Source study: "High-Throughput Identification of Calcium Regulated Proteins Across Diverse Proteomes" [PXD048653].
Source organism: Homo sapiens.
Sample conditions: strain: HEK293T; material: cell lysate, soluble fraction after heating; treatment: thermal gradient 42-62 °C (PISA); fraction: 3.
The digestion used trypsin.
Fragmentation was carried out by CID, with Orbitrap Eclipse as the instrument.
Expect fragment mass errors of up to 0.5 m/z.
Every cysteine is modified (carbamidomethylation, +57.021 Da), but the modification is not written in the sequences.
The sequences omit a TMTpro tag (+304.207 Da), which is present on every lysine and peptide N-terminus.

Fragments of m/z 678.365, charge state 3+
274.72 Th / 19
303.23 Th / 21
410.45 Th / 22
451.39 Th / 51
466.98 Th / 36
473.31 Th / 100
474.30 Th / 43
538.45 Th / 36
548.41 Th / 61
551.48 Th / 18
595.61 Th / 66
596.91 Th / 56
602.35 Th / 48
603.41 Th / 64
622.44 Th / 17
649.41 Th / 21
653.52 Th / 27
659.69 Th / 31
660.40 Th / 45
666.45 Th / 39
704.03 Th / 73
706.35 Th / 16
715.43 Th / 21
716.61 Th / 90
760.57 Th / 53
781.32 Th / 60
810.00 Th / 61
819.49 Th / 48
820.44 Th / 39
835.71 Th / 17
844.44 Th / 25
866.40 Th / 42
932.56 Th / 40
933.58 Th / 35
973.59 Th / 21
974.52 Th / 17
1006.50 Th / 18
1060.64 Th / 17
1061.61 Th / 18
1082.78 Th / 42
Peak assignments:
303.23  y2
473.31  y4
602.35  y5
715.43  y6
844.44  y7
973.59  y8
551.48  y9 2+
649.41  b3
706.35  b4
819.49  b5
410.45  b5 2+
932.56  b6
1060.64  b7
595.61  b8 2+
659.69  b9 2+
716.61  b10 2+
781.32  b11 2+
866.40  b13 2+
474.30  y4 13C
Top hit: ETNGLLQEELEGLQR (prob. 99%)
Mods: only the fixed ones
Elemental formula: C80[13C]7H146N22[15N]2O31
Theoretical neutral mass: 2032.0761 Da
Matched intensity: 48%
From protein: Mitotic spindle assembly checkpoint protein MAD1 (MAD1L1, Q9Y6D9)
Location: 274-288
Taxon: Homo sapiens
Measured neutral mass: 2032.073 Da
Order taken from the database: E1-N3, G12-L13, Q14-R15